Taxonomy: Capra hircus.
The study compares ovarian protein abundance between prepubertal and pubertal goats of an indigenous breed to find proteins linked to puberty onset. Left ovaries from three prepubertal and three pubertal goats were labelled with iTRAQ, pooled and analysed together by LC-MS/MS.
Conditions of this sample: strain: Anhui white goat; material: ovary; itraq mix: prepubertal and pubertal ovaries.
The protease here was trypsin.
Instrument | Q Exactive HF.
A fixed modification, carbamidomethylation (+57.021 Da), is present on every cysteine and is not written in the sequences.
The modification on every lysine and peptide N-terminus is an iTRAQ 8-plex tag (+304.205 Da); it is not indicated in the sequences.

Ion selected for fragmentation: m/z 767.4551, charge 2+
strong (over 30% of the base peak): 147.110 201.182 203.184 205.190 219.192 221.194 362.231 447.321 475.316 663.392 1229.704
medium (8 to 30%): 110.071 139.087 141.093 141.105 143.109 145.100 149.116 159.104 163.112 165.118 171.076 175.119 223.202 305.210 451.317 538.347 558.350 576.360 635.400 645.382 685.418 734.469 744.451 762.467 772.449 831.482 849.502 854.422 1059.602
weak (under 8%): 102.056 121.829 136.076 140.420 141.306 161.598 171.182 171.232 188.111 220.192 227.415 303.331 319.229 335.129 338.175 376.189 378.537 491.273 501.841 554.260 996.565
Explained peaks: 451.317 -> y1 +K | 538.347 -> y2 +S | 685.418 -> y3 +F | 772.449 -> y4 +S | 1059.602 -> y7 +TSV | 362.231 -> b1 +G | 475.316 -> b2 +I | 576.360 -> b3 +T | 663.392 -> b4 +S | 762.467 -> b5 +V | 849.502 -> b6 +S | 996.565 -> b7 +F | 558.350 -> b3-H2O | 645.382 -> b4-H2O | 744.451 -> b5-H2O | 831.482 -> b6-H2O | 447.321 -> a2 | 635.400 -> a4 | 734.469 -> a5 | 305.210 -> whole tag
Proposed peptide: GITSVSFSK [99%]
Chemical formula: C55[13C]14H116N16[15N]2O20
Calculated mass: 1532.9024 Da
Matched intensity: 43%
Cleavages seen: 8 of 8
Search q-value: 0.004
Specificity: one end was not made by the enzyme